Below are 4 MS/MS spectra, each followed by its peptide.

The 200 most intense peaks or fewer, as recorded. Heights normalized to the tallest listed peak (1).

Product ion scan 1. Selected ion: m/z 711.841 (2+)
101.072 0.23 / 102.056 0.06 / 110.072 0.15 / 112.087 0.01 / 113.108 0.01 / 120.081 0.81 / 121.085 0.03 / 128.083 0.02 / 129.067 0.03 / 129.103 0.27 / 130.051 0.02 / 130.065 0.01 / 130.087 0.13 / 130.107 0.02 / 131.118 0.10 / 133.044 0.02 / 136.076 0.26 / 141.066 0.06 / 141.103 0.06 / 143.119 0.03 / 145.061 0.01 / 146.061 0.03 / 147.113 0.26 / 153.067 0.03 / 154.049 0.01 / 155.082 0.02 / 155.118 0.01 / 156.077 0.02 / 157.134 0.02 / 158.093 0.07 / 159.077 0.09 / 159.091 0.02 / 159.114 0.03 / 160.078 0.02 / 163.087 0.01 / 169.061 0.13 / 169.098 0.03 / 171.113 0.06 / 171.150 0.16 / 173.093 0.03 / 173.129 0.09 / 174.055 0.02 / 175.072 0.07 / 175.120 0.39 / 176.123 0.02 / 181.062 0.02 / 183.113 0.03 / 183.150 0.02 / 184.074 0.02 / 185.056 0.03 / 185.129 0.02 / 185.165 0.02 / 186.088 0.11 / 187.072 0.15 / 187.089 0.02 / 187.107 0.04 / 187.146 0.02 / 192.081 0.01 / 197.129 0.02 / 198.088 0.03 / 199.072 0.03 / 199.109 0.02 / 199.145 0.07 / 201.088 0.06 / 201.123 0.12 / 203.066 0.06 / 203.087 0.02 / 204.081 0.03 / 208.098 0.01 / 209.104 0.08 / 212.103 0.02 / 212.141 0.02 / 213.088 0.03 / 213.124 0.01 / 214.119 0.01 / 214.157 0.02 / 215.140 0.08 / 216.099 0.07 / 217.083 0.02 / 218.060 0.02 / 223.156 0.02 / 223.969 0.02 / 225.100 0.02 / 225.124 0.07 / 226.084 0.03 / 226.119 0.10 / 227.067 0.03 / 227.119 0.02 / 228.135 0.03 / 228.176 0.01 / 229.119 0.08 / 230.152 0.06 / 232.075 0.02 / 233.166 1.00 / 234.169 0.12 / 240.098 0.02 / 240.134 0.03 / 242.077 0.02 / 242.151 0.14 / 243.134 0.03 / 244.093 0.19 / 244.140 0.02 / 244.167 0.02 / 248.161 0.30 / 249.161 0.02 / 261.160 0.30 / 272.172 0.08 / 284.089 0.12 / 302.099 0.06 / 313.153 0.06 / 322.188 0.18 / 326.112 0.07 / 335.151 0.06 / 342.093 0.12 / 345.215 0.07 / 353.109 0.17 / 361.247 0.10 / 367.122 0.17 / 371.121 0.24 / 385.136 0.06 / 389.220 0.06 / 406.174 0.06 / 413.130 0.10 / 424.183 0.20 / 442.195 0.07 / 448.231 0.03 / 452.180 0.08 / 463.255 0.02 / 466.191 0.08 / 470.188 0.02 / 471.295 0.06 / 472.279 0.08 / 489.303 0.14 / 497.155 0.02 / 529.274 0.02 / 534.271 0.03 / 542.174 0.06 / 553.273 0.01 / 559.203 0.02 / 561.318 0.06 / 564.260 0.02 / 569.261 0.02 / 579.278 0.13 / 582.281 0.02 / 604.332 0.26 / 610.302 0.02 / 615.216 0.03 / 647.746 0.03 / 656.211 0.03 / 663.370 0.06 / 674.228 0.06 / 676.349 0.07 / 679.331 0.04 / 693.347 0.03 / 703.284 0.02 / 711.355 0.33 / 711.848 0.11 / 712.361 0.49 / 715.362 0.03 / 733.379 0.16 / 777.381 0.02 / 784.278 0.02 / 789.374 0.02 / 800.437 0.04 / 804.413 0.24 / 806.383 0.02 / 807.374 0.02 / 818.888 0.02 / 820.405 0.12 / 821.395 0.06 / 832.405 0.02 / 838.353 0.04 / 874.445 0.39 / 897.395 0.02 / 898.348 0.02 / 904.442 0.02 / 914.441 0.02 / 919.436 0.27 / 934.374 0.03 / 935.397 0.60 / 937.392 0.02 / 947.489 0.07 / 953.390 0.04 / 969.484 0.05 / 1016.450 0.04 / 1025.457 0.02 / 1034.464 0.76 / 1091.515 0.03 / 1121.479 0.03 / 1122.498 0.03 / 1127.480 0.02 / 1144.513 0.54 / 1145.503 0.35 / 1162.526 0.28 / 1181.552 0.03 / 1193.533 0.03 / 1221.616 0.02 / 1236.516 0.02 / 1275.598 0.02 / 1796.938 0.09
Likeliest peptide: FLQDDAEDQITK (confident, 99%)
Bonds covered: 11 of 11; Protein: DUF1760-domain-containing protein (SMACR_06706, A0A8S8ZS71); Position in protein: 369-380; Organism: Sordaria macrospora
Explained peaks: 147.113 = y1; 248.161 = y2; 361.247 = y3; 489.303 = y4; 604.332 = y5; 733.379 = y6; 804.413 = y7; 919.436 = y8; 1034.464 = y9; 1162.526 = y10; 1275.598 = y11; 261.160 = b2; 389.220 = b3; 934.374 = b8; 129.103 = y1-H2O; 130.087 = y1-NH3; 230.152 = y2-H2O; 471.295 = y4-H2O; 472.279 = y4-NH3; 715.362 = y6-H2O; 1016.450 = y9-H2O; 1144.513 = y10-H2O; 233.166 = a2; 711.848 = p^2; 159.077 = int. DA-CO; 173.093 = int. AE-CO; 187.072 = int. DA; 187.146 = int. IT-CO; 197.129 = int. IT-H2O; 201.088 = int. AE; 214.157 = int. LQ-CO; 215.140 = int. IT; 216.099 = int. QD-CO; 242.151 = int. LQ; 244.093 = int. QD; 302.099 = int. DDA; 101.072 = imm. Q; 102.056 = imm. E; 120.081 = imm. F; 121.085 = imm. F+i; 160.078 = int. DA-CO+i; 234.169 = a2+i

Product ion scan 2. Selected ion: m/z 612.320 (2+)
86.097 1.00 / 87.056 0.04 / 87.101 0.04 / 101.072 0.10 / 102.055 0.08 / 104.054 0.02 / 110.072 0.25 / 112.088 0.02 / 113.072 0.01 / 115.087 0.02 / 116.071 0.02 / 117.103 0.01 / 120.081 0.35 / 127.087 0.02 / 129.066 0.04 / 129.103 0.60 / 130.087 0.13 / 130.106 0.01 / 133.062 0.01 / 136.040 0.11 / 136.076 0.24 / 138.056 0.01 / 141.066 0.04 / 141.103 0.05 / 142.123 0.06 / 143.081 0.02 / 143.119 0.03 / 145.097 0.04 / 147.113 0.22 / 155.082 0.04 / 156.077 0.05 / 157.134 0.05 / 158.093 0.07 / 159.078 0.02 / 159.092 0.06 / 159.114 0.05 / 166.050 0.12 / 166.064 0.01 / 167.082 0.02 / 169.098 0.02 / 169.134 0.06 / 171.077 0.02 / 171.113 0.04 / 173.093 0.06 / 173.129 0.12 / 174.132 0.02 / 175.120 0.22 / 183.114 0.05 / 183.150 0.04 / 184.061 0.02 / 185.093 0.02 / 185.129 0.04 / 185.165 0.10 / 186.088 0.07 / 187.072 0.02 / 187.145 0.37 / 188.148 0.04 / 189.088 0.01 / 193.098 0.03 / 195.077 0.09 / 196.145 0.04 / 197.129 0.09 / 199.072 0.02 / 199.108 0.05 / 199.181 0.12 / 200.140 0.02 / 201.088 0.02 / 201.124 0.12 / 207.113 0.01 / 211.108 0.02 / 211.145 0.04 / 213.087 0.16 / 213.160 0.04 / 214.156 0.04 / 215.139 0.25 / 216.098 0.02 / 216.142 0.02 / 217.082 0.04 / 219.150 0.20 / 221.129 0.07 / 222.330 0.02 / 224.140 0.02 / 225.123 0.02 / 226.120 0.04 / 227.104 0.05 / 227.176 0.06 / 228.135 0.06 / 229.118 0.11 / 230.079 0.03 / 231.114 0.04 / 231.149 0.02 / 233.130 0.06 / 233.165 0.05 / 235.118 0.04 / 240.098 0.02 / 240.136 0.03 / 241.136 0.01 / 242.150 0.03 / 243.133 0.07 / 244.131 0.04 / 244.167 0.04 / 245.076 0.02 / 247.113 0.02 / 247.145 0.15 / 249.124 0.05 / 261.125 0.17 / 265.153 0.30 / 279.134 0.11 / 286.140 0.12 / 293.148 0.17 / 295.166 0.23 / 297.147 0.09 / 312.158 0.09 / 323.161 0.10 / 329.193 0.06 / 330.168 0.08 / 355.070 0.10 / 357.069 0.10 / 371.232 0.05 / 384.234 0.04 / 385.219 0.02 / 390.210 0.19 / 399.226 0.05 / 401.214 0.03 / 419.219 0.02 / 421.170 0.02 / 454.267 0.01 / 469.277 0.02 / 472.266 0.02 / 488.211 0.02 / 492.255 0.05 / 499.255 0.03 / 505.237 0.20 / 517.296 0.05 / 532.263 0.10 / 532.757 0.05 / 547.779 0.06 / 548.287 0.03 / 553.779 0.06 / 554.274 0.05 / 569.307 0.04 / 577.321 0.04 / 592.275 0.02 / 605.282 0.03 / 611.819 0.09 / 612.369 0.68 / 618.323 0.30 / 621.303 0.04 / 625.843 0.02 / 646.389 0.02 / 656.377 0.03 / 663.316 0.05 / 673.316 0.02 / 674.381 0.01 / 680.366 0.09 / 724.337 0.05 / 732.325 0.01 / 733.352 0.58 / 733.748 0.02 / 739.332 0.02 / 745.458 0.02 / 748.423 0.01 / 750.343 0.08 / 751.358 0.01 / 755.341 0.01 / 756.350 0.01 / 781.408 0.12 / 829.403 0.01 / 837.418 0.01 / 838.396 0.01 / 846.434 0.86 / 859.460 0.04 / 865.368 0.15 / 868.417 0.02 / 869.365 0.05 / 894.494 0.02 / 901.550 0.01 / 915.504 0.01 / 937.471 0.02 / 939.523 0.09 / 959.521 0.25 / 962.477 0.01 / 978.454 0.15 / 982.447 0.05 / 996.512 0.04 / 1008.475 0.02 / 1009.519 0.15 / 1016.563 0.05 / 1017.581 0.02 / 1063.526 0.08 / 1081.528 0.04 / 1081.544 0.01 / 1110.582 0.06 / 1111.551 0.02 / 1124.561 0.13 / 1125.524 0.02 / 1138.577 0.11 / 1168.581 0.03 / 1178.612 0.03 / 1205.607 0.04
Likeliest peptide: ITDLTYEQLK (probable, 90%)
Bonds covered: 7 of 9; Protein: Presequence protease, mitochondrial (SMACR_03968, A0A8S9A362); Position in protein: 230-239; Organism: Sordaria macrospora
Explained peaks: 147.113 = y1; 517.296 = y4; 680.366 = y5; 781.408 = y6; 894.494 = y7; 1009.519 = y8; 1110.582 = y9; 215.139 = b2; 330.168 = b3; 129.103 = y1-H2O; 130.087 = y1-NH3; 371.232 = y3-NH3; 197.129 = b2-H2O; 312.158 = b3-H2O; 187.145 = a2; 421.170 = int. YEQ; 86.097 = imm. L/I; 101.072 = imm. Q; 102.055 = imm. E; 136.076 = imm. Y; 87.101 = imm. L/I+i; 130.106 = y1-H2O+i; 188.148 = a2+i; 216.142 = b2+i

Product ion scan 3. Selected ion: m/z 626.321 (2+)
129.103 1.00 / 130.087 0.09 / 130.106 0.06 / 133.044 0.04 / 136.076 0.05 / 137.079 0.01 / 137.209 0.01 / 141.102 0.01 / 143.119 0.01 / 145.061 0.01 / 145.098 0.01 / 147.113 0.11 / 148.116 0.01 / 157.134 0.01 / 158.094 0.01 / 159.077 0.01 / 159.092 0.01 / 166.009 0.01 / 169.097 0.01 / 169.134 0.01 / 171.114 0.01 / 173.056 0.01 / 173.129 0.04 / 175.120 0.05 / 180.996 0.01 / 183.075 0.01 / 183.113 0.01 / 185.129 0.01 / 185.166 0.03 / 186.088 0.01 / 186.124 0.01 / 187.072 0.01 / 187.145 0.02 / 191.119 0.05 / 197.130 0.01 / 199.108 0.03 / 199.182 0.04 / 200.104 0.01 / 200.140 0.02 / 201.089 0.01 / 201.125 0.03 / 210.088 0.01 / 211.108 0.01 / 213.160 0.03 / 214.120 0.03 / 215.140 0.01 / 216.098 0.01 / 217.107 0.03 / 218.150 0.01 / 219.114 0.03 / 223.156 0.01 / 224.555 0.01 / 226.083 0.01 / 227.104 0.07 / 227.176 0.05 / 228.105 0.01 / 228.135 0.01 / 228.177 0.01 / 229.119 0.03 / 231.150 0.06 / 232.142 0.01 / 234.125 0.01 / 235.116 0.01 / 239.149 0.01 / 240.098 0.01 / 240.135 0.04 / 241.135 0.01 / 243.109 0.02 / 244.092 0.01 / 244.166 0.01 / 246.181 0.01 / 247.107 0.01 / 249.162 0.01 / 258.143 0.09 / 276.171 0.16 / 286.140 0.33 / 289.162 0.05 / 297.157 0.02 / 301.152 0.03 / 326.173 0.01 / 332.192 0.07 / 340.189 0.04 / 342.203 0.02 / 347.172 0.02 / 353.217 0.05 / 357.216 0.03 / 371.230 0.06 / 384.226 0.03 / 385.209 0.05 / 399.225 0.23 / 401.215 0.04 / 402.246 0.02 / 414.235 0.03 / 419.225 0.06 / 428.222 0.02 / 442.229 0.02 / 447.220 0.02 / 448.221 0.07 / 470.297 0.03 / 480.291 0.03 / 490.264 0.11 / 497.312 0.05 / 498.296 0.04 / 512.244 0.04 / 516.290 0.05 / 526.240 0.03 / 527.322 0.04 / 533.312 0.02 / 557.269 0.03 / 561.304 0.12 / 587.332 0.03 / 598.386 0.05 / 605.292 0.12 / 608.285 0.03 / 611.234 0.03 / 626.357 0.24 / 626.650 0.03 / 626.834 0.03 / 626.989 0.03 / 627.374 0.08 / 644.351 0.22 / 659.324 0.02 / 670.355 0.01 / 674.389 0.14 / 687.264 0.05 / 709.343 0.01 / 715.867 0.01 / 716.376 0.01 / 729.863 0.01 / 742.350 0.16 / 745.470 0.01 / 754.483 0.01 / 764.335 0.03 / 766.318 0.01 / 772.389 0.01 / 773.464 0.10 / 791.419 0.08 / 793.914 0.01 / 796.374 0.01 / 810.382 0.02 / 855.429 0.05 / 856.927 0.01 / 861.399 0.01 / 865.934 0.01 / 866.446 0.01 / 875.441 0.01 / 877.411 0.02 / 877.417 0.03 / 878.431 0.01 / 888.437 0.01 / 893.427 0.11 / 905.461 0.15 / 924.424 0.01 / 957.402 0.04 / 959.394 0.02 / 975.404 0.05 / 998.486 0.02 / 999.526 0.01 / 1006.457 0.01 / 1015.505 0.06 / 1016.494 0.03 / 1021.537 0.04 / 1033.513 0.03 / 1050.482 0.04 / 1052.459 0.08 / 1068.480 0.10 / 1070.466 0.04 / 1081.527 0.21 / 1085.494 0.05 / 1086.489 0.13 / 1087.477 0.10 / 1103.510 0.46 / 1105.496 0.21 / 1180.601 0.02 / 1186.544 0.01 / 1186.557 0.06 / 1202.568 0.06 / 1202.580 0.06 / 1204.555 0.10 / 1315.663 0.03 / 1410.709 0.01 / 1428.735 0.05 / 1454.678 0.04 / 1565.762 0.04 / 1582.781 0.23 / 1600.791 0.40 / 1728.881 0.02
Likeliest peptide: FAQNFGANLGGR (probable, 90%)
Bonds covered: 10 of 11; Protein: Senescence domain-containing protein (SMACR_00747, A0A8S8ZV82); Position in protein: 343-354; Organism: Sordaria macrospora
Explained peaks: 175.120 = y1; 232.142 = y2; 289.162 = y3; 402.246 = y4; 516.290 = y5; 587.332 = y6; 644.351 = y7; 791.419 = y8; 905.461 = y9; 1033.513 = y10; 219.114 = b2; 347.172 = b3; 608.285 = b5; 158.094 = y1-NH3; 888.437 = y9-NH3; 1016.494 = y10-NH3; 191.119 = a2

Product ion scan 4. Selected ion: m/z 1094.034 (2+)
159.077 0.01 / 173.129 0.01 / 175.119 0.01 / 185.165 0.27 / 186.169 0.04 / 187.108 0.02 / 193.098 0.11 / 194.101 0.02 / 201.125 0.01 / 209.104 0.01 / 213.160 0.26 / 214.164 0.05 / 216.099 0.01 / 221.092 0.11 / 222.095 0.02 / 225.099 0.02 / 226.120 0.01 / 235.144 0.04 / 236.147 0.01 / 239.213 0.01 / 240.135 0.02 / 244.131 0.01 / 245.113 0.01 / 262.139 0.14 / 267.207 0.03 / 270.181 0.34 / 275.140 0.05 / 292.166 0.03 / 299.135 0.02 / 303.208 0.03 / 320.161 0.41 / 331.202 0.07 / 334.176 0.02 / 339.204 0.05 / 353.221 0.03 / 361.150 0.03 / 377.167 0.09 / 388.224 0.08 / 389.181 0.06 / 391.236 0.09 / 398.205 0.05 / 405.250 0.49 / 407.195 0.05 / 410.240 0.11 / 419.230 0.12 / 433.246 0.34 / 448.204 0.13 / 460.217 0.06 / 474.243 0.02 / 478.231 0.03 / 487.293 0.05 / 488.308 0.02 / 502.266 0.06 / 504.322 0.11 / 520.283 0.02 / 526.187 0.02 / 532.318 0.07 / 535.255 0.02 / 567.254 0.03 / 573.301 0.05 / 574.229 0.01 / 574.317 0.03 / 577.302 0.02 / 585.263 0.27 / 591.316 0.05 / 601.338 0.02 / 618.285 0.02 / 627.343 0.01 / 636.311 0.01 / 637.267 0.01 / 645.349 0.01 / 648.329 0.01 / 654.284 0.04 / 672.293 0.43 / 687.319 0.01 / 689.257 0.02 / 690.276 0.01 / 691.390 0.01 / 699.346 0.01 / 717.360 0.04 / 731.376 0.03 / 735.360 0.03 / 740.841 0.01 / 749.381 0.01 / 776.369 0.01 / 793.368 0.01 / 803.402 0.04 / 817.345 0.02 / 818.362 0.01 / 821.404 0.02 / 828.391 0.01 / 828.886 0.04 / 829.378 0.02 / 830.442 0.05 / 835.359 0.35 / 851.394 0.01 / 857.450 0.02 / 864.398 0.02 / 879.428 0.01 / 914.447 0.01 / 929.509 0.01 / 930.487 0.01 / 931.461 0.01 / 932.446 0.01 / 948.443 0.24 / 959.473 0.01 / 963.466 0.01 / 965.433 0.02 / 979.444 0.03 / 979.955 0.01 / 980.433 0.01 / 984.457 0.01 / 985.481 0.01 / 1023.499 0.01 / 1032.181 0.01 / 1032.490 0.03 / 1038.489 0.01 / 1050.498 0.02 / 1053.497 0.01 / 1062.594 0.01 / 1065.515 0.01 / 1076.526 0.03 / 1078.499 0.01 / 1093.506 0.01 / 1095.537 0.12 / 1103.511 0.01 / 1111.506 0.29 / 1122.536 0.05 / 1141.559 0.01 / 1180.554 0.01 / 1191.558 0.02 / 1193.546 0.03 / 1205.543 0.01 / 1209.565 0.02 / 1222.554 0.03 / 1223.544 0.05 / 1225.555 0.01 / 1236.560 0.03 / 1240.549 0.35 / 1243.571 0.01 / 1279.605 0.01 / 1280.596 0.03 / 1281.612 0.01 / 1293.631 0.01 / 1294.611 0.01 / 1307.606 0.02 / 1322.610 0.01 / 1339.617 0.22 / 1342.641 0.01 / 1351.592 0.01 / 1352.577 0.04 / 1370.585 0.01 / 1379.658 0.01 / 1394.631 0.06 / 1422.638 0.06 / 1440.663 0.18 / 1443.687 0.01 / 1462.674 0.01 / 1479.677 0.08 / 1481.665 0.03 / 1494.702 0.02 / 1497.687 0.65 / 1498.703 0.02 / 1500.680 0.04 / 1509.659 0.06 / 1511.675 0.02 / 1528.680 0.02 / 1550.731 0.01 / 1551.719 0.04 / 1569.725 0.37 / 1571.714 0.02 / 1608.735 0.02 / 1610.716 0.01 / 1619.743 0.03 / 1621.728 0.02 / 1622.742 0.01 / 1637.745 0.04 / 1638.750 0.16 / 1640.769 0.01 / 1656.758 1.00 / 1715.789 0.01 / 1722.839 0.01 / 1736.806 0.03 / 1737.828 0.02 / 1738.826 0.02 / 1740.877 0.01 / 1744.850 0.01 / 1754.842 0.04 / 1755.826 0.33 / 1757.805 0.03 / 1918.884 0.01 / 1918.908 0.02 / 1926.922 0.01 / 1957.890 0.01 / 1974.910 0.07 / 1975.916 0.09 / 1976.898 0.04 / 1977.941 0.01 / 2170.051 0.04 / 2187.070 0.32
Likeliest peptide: LVGYVSAGTVEYLYSHADDK (confident, 99%)
Bonds covered: 16 of 19; Protein: Biotin carboxylase (SMACR_09567, A0A8S8ZG96); Position in protein: 347-366; Organism: Sordaria macrospora
Explained peaks: 262.139 = y2; 377.167 = y3; 448.204 = y4; 585.263 = y5; 672.293 = y6; 835.359 = y7; 948.443 = y8; 1111.506 = y9; 1240.549 = y10; 1339.617 = y11; 1440.663 = y12; 1497.687 = y13; 1974.910 = y18; 213.160 = b2; 270.181 = b3; 433.246 = b4; 532.318 = b5; 963.466 = b18^2; 244.131 = y2-H2O; 245.113 = y2-NH3; 567.254 = y5-H2O; 654.284 = y6-H2O; 817.345 = y7-H2O; 1479.677 = y13-H2O; 740.841 = y13-NH3^2; 1637.745 = y15-H2O; 1736.806 = y16-H2O; 1957.890 = y18-NH3; 979.444 = y18-NH3^2; 601.338 = b6-H2O; 830.442 = b9-H2O; 929.509 = b10-H2O; 185.165 = a2; 405.250 = a4; 504.322 = a5; 2187.070 = p; 159.077 = int. SA; 173.129 = int. TV-CO; 187.108 = int. VS; 193.098 = int. GY-CO; 201.125 = int. TV; 209.104 = int. HA; 216.099 = int. SAG; 221.092 = int. GY; 225.099 = int. SH; 320.161 = int. VGY; 407.195 = int. GYVS; 419.230 = int. VGYV; 186.169 = a2+i; 194.101 = int. GY-CO+i; 214.164 = b2+i; 222.095 = int. GY+i; 1975.916 = y18+i

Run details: Biological source: Sordaria macrospora. The study establishes TurboID-based proximity labeling (BioID) in the filamentous fungus Sordaria macrospora, using the STRIPAK complex interactor SCI1 as bait. Four biological replicates of a deletion strain complemented with SCI1-TurboID and four of a control strain expressing free TurboID were biotin-boosted, and biotinylated proteins were affinity-enriched and quantified label-free. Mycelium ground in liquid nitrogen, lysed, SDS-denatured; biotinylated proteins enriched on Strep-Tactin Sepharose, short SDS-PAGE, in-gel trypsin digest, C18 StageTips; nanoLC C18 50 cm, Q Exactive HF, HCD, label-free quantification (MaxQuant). Protease for the digest: trypsin. What were the spectra measured on? Q Exactive HF. Note that fragments of known charge are reported as if singly charged.